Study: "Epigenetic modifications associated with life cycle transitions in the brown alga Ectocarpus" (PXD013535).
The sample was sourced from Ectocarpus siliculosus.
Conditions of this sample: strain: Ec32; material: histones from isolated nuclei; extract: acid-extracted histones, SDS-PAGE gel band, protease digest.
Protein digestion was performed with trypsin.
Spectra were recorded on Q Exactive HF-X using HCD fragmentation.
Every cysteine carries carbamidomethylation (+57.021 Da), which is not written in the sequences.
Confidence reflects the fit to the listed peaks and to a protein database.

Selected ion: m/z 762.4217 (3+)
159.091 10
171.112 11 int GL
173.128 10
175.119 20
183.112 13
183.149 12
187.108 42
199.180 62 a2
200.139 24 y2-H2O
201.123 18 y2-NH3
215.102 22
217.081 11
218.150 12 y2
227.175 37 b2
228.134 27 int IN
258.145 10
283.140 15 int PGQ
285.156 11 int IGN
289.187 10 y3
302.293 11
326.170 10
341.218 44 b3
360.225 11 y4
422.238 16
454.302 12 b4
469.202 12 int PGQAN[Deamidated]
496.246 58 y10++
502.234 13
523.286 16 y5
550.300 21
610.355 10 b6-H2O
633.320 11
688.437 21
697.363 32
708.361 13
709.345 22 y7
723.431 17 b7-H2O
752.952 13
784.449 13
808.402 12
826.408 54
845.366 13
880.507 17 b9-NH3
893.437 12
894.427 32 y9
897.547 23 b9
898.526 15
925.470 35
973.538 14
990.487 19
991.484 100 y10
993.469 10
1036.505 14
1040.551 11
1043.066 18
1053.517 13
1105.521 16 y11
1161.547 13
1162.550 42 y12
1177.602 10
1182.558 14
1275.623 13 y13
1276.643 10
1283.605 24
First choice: IINISSIVGLIGNPGQAN[Deamidated]YAAAK
Estimated confidence: 60%
Next best: IINISSIVGLIGNPGQ[Deamidated]ANYAAAK (prob. 35%)
Positional isomers that this scan does not fully resolve.
Protein match: 3-oxoacyl-[acyl-carrier-protein] reductase (Esi_0002_0211, D7FQ82) | Location: 182-204 | Taxon: Ectocarpus siliculosus | Measured neutral mass: 2284.243 Da